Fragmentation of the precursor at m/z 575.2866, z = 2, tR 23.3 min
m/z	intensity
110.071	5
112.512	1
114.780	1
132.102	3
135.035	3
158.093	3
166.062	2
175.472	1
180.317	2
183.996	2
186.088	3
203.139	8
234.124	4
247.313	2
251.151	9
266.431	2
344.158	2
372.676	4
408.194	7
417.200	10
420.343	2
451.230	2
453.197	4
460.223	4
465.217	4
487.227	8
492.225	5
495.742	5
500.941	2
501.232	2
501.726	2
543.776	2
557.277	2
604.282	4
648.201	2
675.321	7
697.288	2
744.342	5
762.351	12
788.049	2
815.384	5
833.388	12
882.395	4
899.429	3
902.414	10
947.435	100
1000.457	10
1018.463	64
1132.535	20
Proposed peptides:
* LHHSTQENAI (99%)
Formula: C48H76N16O17; Bond coverage: 6 of 9; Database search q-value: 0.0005; Protein match: Secreted frizzled-related protein 4 (SFRP4, Q6FHJ7); Protein positions: 46-55; Residues whose order the peaks leave open: L1-H2, T5-E7
Peak labels: 110.07 = immonium H, 132.10 = y1, 158.09 = internal-NA-CO, 186.09 = internal-NA, 203.14 = y2, 251.15 = b2, 344.16 = b6-NH3++, 408.19 = b7-H2O++, 417.20 = b7++, 465.22 = b8-H2O++, 501.23 = b9-NH3++, 675.32 = y6, 744.34 = y7-H2O, 762.35 = y7, 815.38 = b7-H2O, 833.39 = b7, 882.40 = y8-NH3, 899.43 = y8, 947.44 = b8, 1000.46 = b9-H2O, 1018.46 = b9

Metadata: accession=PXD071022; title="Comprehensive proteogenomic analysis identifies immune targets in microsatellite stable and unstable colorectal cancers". Sample: Homo sapiens. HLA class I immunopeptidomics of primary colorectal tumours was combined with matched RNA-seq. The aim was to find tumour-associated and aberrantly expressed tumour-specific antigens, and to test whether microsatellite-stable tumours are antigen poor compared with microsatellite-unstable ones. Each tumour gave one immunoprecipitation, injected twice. Sample conditions: material: primary tumor tissue (colon); clinical group: colorectal adenocarcinoma; extract: HLA class I peptides (W6/32 immunoprecipitation). There was no protease digestion in this experiment. Instrument used: Orbitrap Ascend.